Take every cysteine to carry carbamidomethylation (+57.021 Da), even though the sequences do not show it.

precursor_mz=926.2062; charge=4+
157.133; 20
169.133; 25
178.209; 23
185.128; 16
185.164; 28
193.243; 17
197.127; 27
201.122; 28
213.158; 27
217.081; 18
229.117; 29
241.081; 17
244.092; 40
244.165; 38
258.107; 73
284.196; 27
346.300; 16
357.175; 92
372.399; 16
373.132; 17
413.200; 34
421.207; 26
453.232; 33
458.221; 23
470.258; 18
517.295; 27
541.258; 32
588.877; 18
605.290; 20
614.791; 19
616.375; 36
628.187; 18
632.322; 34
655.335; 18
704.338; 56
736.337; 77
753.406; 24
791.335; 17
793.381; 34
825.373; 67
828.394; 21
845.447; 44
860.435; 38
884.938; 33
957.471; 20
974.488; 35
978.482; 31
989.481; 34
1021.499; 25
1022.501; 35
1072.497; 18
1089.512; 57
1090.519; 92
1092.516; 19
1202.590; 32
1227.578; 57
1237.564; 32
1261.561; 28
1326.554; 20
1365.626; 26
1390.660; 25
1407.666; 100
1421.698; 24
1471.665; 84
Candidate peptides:
- YKEEQFPVTDQLVQEVIALPM(+15.99)HTELDDEQIK (prob. 90%)
Molecular formula: C164H257N39O56S | Theoretical neutral mass: 3700.8182 Da | Taxon: Flavobacterium johnsoniae | Measured neutral mass: 3700.796 Da | Residues whose order the peaks leave open: Y1-E3, E4-F6, P7-V8, T9-D10, L12-V16, A18-L19, P20-M21, L25-D26, E28-K31
Matched peaks: VIA internal (284.196), DQL internal (357.175), DEQ internal (373.132), PVTD internal (413.200), b3 (421.207), TDQL internal (458.221), LVQE internal (470.258), y4 (517.295), PVTDQ internal (541.258), y10-H2O^2+ (605.290), y5 (632.322), y12-CH4SO^2+ (704.338), y12^2+ (736.337), b6 (825.373), y14^2+ (828.394), y7 (860.435), y15^2+ (884.938), y8 (989.481), b8 (1021.499), y9 (1090.519), y10 (1227.578), b10 (1237.564), b11 (1365.626), y12-CH4SO (1407.666), b24^2+ (1421.698), y12 (1471.665)
Probable co-eluting peptide: IDSIFDHKIDGIFALDENDSVAALR, charge 3, m/z 925.46; its peaks: b2 (229.117), y6 (616.375), y8 (845.447), y9 (974.488), y10 (1089.512), y11 (1202.590)

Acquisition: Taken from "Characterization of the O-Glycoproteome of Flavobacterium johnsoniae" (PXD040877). Sample: Flavobacterium johnsoniae UW101. Sample conditions: strain: UW101; material: soluble fraction; extract: SDS-PAGE gel bands, trypsin digest. Enzymatic digestion was performed using trypsin. Instrument = Orbitrap Fusion Lumos.